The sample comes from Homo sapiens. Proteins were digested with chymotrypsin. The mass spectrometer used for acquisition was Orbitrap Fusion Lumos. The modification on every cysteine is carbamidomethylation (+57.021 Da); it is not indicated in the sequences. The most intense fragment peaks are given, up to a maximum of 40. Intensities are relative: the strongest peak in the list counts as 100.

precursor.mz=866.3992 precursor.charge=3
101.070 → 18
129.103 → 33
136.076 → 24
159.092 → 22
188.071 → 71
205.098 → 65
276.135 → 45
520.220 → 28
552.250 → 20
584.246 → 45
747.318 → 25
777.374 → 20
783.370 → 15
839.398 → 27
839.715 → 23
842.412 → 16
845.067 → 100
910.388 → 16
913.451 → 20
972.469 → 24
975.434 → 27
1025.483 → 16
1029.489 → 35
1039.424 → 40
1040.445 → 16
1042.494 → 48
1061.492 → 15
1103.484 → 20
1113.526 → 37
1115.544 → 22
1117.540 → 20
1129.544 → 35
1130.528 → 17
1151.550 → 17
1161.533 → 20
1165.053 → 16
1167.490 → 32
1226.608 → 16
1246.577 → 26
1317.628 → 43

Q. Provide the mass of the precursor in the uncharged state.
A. The expression (m/z − 1.00728) × 3 evaluates to 2596.176 Da.

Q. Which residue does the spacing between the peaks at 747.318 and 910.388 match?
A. Peak-to-peak difference 163.070; matches tyrosine (Y), residue mass 163.063.

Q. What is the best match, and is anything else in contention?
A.
- NNM(ox)RSQYEQLAEQNRKDAEAW [99%]

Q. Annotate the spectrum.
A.
mz,ion
101.070,immonium Q
136.076,immonium Y
159.092,immonium W
205.098,y1
276.135,y2
520.220,b8++
584.246,b9++
747.318,b6
845.067,precursor-CH4SO+++
910.388,b7
972.469,y8-NH3
975.434,b8-CH4SO
1039.424,b8
1061.492,b17++
1103.484,b9-CH4SO
1117.540,y9
1161.533,b19++
1167.490,b9
1246.577,y10
1317.628,y11

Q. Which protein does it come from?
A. Keratin, type I cytoskeletal 10 (KRT10, P13645), residues 319 to 339.

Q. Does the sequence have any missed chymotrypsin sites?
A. 2 skipped, after Y7 and L10.